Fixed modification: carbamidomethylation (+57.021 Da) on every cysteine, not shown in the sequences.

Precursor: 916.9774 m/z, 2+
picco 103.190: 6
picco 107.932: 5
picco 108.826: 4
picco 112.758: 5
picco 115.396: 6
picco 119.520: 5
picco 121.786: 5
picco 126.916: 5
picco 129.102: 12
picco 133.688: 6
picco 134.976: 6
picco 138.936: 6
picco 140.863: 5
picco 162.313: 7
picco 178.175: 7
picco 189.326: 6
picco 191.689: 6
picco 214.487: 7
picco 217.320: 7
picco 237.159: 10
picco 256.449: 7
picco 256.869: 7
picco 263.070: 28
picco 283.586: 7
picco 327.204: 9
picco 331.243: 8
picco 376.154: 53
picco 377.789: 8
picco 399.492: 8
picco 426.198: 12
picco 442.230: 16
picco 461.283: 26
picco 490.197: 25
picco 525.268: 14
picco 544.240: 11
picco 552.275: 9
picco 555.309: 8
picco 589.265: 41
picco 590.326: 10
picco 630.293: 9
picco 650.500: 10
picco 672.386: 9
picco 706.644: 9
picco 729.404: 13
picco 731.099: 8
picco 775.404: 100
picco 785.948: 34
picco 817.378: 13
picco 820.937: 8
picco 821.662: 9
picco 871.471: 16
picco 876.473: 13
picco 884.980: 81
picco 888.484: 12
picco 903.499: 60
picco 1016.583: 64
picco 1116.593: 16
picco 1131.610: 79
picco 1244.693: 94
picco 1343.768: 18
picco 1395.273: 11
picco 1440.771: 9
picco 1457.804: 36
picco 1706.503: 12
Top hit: M(ox)DINVLDIKGQETGRK [0.99]
Source protein: Large ribosomal subunit protein uL4 (rplD, A0A0S3UJA6); Residues: 1-16; Measured neutral mass: 1831.940 Da; Order not shown by the fragments: M1-D2, G10-Q11, T13-K16
Matched peaks: 461.283 is y4, 590.326 is y5, 775.404 is y7, 903.499 is y8, 1016.583 is y9, 1131.610 is y10, 1244.693 is y11, 1343.768 is y12, 672.386 is y12++, 1457.804 is y13, 729.404 is y13++, 785.948 is y14++, 263.070 is b2, 376.154 is b3, 490.197 is b4, 589.265 is b5, 817.378 is b7, 129.102 is y1-H2O, 1440.771 is y13-NH3, 426.198 is b4-CH4SO, 525.268 is b5-CH4SO, 884.980 is precursor-CH4SO++, 327.204 is int INV, 442.230 is int DINV

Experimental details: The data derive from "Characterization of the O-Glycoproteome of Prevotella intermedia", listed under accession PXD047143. The sample comes from Prevotella intermedia ATCC 25611 = DSM 20706. The digestion used trypsin. The instrument was Orbitrap Fusion Lumos.